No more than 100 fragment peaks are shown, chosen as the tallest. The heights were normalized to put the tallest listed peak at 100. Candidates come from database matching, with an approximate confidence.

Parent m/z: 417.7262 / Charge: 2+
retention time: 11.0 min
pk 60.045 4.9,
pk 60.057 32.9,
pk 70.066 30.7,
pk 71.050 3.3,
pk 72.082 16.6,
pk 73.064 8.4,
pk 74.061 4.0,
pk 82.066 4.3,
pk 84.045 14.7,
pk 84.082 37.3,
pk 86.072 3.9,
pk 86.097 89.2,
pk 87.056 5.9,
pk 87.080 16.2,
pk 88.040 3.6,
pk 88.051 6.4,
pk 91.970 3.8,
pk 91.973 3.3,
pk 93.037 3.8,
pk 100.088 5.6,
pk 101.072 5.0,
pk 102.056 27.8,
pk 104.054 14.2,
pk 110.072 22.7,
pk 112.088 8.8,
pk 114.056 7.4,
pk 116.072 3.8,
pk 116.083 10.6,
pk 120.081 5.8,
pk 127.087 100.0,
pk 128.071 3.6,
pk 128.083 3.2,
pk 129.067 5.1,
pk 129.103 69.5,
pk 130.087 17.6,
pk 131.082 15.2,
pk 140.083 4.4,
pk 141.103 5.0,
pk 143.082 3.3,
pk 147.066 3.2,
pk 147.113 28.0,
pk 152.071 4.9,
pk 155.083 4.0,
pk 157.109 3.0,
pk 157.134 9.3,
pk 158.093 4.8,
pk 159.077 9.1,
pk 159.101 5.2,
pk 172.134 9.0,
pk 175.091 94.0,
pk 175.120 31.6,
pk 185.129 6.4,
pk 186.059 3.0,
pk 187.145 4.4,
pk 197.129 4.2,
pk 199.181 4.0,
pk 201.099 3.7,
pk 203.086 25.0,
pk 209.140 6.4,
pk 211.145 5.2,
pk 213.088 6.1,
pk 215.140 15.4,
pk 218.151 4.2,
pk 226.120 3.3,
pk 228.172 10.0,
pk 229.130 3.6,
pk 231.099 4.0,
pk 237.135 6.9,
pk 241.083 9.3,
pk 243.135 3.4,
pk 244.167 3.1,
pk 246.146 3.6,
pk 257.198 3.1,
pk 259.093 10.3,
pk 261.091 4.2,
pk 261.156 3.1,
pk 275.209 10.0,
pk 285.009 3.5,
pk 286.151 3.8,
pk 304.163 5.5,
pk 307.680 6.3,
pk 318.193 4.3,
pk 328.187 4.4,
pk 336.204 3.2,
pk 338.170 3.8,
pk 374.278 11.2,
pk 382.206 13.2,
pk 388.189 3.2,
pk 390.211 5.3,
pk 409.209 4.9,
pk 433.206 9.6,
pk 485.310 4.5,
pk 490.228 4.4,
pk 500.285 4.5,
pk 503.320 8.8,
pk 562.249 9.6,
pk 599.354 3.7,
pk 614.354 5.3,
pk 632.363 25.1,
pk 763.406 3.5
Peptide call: AMEEKVK, 95%
PTMs: none; Calculated monoisotopic mass: 833.4317 Da; Precursor error: +7.4 ppm; Share of listed intensity explained: 38%; Cleavages seen: 5 of 6; Protein match: Protein LEKR1 (LEKR1, Q6ZMV7); Species: Homo sapiens
Fragment annotation: 72.082: immonium V, 84.045: immonium E-H2O, 84.082: immonium K-NH3, 102.056: immonium E, 104.054: immonium M, 129.103: y1-H2O, 130.087: y1-NH3, 147.113: y1, 175.091: a2, 203.086: b2, 228.172: y2-H2O, 307.680: y5-H2O++, 374.278: y3, 382.206: y6++, 409.209: precursor-NH3++, 485.310: y4-H2O, 503.320: y4, 614.354: y5-H2O, 632.363: y5, 763.406: y6

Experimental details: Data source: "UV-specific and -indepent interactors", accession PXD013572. The sample material stems from Homo sapiens. Chromatin-enriched fractions, benzonase-solubilised, GFP-Trap pull-down 1 h after UV-C (20 J/m2) or mock; on-bead trypsin digestion, C18 StageTip desalting; EASY-nLC 1000 C18 nanoLC, Q Exactive positive-mode top-7 DDA, label-free quantification in MaxQuant. The sample: strain: U2OS Flp-In/T-REx; material: cells, chromatin-enriched fraction; treatment: UV-C irradiation; dose: 20 J/m2; time: 1 h after UV; medium: DMEM with 10% fetal bovine serum. Peptides were produced with trypsin as the protease. The mass spectrometer used was Q Exactive, with HCD as the fragmentation method.